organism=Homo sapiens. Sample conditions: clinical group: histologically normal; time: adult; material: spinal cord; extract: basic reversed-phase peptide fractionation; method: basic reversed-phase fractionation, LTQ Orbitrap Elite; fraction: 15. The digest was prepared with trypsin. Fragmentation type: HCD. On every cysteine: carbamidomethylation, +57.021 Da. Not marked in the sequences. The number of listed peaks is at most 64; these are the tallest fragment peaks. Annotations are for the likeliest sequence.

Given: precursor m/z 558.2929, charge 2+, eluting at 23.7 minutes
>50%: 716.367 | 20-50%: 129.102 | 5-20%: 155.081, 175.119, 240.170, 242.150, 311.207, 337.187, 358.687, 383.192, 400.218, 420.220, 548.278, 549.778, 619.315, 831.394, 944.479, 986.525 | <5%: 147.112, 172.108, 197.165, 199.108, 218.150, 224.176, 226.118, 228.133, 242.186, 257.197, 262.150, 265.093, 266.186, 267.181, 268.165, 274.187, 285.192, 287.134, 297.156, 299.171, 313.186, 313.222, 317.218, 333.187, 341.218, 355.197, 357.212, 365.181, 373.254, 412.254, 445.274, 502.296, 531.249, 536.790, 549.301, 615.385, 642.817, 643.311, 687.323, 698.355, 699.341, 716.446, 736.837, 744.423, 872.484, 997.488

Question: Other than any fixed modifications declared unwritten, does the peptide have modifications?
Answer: Yes. Present: carbamylation on the N-terminus.

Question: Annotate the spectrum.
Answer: y1 175.119, y2 262.150, y3 333.187, y4 420.220, y5 548.278, y6 619.315, y7 716.367, y7²⁺ 358.687, y8 831.394, y9 944.479, b1 172.108, b2 285.192, b3 400.218, y5-NH3 531.249, y7-H2O 698.355, y7-NH3 699.341, b2-H2O 267.181, b2-NH3 268.165, b3-NH3 383.192, a2 257.197, p-NH3²⁺ 549.778, int AQS 287.134, int PAQ 297.156

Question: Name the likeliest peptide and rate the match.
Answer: [+43.0058]-KLDPAQSASR
Estimated confidence: 99%

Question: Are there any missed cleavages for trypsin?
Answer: Count: 1. Location: after K1.

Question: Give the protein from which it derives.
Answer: Spectrin alpha chain, non-erythrocytic 1 (SPTAN1, Q13813), residues 1023 to 1032.

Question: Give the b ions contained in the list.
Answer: b1, b2 and b3.